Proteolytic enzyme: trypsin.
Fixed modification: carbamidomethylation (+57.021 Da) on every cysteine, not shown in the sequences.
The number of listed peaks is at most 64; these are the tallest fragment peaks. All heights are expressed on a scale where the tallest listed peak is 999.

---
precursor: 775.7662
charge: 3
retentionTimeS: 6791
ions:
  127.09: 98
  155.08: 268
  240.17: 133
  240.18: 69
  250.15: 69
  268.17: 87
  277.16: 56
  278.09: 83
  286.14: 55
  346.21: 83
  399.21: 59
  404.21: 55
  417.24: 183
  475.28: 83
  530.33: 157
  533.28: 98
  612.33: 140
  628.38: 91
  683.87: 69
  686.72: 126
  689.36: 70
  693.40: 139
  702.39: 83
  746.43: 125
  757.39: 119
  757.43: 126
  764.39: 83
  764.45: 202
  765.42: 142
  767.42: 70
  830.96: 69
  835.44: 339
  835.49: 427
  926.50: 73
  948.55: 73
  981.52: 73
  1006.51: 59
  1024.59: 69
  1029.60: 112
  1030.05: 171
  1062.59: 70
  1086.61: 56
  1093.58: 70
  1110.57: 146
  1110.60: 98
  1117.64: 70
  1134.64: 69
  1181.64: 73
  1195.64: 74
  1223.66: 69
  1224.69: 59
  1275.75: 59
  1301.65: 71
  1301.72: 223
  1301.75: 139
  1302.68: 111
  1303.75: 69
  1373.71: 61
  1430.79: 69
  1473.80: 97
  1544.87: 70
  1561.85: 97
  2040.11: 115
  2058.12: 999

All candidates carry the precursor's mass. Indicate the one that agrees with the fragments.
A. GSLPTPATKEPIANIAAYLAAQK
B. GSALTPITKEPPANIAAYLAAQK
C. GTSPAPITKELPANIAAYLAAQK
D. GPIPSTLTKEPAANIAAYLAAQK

GPIPSTLTKEPAANIAAYLAAQK (D). The counts of b and y ions that match are 9 for A, 9 for B, 9 for C and 14 for D.

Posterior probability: 99%
Peak annotations: 127.09 -> a2, 155.08 -> b2, 240.17 -> a3, 250.15 -> b3-H2O, 268.17 -> b3, 277.16 -> internal YL, 286.14 -> internal PST, 346.21 -> y3, 417.24 -> y4, 530.33 -> y5, 689.36 -> b14++, 693.40 -> y6, 767.42 -> b8, 948.55 -> y9, 981.52 -> b20-H2O++, 1062.59 -> y10, 1134.64 -> y22++, 1301.72 -> y13, 1473.80 -> b15-NH3, 1561.85 -> b16, 2040.11 -> y20-H2O, 2058.12 -> y20